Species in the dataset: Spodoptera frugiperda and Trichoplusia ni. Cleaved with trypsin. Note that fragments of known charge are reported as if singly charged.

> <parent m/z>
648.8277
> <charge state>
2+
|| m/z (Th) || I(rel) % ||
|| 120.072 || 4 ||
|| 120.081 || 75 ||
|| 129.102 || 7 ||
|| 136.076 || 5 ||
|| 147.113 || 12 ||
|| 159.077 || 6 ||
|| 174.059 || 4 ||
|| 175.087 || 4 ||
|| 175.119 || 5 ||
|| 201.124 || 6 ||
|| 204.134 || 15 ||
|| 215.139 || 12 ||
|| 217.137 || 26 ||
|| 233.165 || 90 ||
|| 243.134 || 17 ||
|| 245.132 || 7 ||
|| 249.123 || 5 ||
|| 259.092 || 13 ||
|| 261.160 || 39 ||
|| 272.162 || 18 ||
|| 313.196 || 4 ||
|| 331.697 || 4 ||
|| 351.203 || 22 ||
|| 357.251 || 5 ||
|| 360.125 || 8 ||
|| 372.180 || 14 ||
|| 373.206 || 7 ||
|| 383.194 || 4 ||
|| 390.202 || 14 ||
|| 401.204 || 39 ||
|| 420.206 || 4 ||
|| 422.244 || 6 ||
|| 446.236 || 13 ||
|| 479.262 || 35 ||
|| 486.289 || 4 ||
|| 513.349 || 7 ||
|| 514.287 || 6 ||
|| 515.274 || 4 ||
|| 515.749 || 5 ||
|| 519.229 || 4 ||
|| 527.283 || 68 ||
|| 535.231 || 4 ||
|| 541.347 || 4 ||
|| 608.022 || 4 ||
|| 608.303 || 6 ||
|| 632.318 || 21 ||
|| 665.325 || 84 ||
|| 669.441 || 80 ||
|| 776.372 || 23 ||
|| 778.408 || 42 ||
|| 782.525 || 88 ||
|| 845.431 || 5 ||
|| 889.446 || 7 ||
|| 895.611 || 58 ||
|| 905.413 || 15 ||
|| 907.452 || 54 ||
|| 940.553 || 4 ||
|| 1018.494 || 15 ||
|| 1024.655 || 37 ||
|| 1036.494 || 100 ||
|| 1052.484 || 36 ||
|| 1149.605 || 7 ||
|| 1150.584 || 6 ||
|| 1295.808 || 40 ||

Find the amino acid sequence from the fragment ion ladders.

The precursor appears at m/z 648.8277 with charge 2+; its neutral mass is 1295.641 Da.

y series, C-terminal end first, starting from the mass of water plus a proton (19.018):
y1 147.113: +128.095 = K
y2 204.134: +57.021 = G
y3 351.203: +147.069 = F
y4 422.244: +71.041 = A
y5 479.262: +57.018 = G
y6 608.303: +129.041 = E
y7 665.325: +57.022 = G
y8 778.408: +113.083 = L/I
y9 907.452: +129.044 = E
y10 1036.494: +129.042 = E
Between the last y ion and the whole peptide (MH+): 260.15 = perhaps F + L/I (order unknown)

b ladder as read from the N-terminus, with a proton (1.007) as the base:
b2 261.160: +260.153 = perhaps F + L/I (order unknown)
b3 390.202: +129.042 = E

Together the steps give (260.153 Da)EELGEGAFGK, with each open stretch written as its mass. Leu and Ile weigh the same, so both are written L.

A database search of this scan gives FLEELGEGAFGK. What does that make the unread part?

- FL: calculated 260.152, observed 260.153
Its calculated mass is 1295.640 Da, and the precursor gives 1295.641.

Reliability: very high
Fragment ions:
y(10)	1036.49
a(2)	233.17
y(7)	665.33
F immonium	120.08
y(9)	907.45
y(8)	778.41
b(2)	261.16
y(5)	479.26
y(3)	351.20
int LE	243.13
y(2)	204.13
int LEE	372.18
b(3)	390.20
int EE	259.09
y(1)	147.11
int LE-CO	215.14
y(9)-H2O	889.45
y(1)-H2O	129.10
y(4)	422.24
y(6)	608.30